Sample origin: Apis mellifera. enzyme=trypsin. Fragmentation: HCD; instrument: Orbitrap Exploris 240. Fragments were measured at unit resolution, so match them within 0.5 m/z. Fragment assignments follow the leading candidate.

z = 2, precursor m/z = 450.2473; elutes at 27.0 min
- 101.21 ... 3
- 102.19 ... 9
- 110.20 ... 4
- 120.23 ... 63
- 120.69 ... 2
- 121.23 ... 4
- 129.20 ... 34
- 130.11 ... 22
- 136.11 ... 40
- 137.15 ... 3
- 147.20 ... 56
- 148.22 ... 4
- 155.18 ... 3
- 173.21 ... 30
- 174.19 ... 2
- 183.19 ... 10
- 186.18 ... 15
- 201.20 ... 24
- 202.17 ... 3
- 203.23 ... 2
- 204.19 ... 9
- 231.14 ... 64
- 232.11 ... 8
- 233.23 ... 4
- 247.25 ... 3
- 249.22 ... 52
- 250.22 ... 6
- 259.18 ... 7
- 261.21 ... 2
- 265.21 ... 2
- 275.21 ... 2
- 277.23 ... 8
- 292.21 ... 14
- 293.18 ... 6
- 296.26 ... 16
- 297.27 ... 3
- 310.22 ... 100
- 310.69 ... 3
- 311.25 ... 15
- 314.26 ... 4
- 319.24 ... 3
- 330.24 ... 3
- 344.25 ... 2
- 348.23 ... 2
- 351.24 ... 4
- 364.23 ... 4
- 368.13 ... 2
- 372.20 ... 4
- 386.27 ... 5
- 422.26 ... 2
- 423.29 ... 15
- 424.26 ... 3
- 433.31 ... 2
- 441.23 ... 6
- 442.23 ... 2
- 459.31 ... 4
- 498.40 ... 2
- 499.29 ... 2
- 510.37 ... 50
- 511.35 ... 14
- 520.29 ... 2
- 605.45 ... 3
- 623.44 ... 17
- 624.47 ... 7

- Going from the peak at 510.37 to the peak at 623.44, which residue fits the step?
  It works out to 113.07, which fits leucine or isoleucine (L/I) (residue mass 113.08).

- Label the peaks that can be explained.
  147.20: y1 +K, 310.22: y2 +Y, 423.29: y3 +I, 510.37: y4 +S, 623.44: y5 +L, 277.23: b2 +EF, 129.20: y1-18, 292.21: y2-18, 605.45: y5-18, 259.18: b2-18, 372.20: b3-18, 459.31: b4-18, 102.19: a1, 249.22: a2, 120.23: imm(F), 136.11: imm(Y), 424.26: y3+i, 511.35: y4+i, 624.47: y5+i

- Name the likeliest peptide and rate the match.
  EFLSIYK [99%]

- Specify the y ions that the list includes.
  y1, y2, y3, y4 and y5.